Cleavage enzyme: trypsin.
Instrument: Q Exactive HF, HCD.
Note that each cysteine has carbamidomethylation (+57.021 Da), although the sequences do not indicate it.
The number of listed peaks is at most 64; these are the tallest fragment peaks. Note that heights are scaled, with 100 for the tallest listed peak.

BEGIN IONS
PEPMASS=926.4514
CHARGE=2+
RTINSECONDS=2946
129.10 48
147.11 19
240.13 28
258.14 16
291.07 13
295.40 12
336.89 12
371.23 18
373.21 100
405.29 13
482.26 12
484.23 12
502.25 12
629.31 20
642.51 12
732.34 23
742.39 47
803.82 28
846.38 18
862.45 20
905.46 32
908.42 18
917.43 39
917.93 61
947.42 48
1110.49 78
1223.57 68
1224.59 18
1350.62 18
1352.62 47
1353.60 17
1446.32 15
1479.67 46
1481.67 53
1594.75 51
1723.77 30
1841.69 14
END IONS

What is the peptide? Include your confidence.
KEIEELYTNTEEPEK (confidence 0.99)

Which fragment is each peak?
[(373.21, "y3"), (1110.49, "y9"), (1223.57, "y10"), (917.93, "precursor-NH3(2+)"), (1481.67, "y12"), (1594.75, "y13"), (129.10, "y1-H2O"), (947.42, "y8"), (1352.62, "y11"), (742.39, "b6"), (1479.67, "b12"), (917.43, "precursor-H2O(2+)"), (905.46, "b7"), (1723.77, "y14"), (240.13, "b2-H2O"), (732.34, "y6"), (629.31, "b5"), (147.11, "y1"), (371.23, "b3"), (1350.62, "b11"), (846.38, "y7"), (258.14, "b2"), (484.23, "y4-H2O"), (502.25, "y4"), (482.26, "b4-H2O")]

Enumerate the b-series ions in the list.
b2, b3, b5, b6, b7, b11 and b12.

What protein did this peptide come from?
Sucrase-isomaltase, intestinal (Mgam, A0A571BF69, Mus musculus), residues 2265 to 2279.

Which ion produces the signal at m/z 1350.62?
The m/z 1350.62 peak is b11, meaning the first 11 residues (KEIEELYTNTE), charge 1+.

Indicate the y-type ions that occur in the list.
y1, y3, y4, y6, y7, y8, y9, y10, y11, y12, y13 and y14.